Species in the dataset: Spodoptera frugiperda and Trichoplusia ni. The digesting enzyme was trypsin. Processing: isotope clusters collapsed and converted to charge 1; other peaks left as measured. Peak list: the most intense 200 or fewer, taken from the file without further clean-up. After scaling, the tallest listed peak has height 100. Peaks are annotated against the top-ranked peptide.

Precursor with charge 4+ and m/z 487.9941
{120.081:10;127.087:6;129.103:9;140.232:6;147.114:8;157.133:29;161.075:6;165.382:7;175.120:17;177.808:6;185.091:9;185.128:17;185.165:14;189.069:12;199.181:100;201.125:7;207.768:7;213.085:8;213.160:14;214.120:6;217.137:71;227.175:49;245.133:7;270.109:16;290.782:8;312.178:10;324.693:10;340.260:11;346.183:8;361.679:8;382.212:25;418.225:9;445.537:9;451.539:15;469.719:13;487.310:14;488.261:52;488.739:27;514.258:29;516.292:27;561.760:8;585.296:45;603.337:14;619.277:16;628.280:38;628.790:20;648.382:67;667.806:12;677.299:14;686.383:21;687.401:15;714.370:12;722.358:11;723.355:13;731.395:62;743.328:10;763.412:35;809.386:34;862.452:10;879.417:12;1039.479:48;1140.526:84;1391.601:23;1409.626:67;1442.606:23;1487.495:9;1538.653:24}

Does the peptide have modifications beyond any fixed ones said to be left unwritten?
None to report.

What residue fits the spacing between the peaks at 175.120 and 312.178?
The match is histidine (H): gap 137.058, residue mass 137.059.

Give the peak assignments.
y1: 175.120
y2: 312.178
y4: 514.258
y5: 585.296
y6: 722.358
y6²⁺: 361.679
y7: 809.386
y8²⁺: 469.719
y9: 1039.479
y10: 1140.526
y11²⁺: 628.280
y12³⁺: 451.539
y13: 1409.626
y14: 1538.653
b2: 227.175
b3: 340.260
y10-H2O²⁺: 561.760
y11-H2O²⁺: 619.277
y12-H2O²⁺: 667.806
y13-H2O: 1391.601
a2: 199.181
int(LA-CO): 157.133
int(LA): 185.128
int(GPD): 270.109

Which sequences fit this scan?
LILAEGPDTTESHAMAHR (0.99)

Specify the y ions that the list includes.
y1, y2, y4, y5, y6, y7, y8, y9, y10, y11, y12, y13 and y14.